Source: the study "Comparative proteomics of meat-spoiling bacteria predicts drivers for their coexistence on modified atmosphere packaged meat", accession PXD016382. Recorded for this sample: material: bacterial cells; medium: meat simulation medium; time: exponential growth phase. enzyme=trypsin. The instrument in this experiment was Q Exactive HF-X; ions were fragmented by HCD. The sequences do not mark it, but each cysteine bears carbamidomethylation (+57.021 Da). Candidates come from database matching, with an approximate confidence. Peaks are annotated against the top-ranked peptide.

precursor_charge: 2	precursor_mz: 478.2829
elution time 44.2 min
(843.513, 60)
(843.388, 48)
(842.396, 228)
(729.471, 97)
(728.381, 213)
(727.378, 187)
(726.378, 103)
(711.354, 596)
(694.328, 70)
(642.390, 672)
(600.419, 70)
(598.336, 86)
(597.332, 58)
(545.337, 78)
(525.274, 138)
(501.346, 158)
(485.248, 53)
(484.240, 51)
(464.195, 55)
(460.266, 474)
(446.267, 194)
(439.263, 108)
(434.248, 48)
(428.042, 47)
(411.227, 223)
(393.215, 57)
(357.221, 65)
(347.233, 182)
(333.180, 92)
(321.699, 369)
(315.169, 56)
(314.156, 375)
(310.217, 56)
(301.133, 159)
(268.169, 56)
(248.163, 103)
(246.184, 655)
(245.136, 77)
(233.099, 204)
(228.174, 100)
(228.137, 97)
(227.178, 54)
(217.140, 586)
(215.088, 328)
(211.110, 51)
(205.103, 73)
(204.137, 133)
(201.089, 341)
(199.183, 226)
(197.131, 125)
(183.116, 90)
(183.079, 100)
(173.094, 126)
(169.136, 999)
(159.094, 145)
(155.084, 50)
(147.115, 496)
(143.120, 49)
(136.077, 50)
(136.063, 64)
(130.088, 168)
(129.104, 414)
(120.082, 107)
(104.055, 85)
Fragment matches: {"147.115": "y1", "204.137": "y2", "333.180": "y3", "446.267": "y4", "545.337": "y5", "642.390": "y6", "321.699": "y6²⁺", "201.089": "b2", "411.227": "b4", "129.104": "y1-H2O", "130.088": "y1-NH3", "315.169": "y3-H2O", "183.079": "b2-H2O", "393.215": "b4-H2O", "173.094": "a2", "310.217": "internal IPV", "439.263": "internal PVLE"}
Likeliest peptide: EAIPVLEGK
Match confidence: firm, 99%
Modifications: none | Chemical formula: C43H74N10O14 | Precursor mass error: +13.2 ppm | Explained intensity: 32% | Bonds covered: 7 of 8 | Protein match: DUF1116 domain-containing protein (RAK27_04675, A0AAW9K2I0) | Position in protein: 32-40 | Protein's organism: Carnobacterium maltaromaticum | Observed mass: 954.551 Da | Order not fixed by the main ion series: E1-A2